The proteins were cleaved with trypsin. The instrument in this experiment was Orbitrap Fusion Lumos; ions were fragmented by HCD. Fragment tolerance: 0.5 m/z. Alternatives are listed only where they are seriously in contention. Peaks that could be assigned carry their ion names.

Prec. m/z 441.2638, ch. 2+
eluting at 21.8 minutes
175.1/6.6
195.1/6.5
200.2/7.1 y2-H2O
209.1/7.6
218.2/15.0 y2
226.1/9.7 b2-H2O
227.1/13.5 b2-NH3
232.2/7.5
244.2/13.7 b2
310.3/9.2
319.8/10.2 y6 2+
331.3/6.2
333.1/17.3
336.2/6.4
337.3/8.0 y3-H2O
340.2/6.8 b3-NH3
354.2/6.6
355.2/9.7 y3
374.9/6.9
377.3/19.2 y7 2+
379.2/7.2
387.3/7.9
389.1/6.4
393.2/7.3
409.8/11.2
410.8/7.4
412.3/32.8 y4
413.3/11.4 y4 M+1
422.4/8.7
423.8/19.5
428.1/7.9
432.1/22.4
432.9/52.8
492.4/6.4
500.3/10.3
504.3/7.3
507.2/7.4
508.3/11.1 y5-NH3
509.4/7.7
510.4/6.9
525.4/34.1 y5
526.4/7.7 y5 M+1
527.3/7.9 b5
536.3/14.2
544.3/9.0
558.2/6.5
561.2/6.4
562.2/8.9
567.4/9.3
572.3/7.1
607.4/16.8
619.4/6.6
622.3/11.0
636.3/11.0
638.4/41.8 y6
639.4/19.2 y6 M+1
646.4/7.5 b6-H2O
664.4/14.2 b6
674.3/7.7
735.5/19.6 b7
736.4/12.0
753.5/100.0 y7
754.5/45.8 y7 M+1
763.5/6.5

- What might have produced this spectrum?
  1) KDLLGHAK	high

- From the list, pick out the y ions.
  y2, y3, y4, y5, y6 and y7.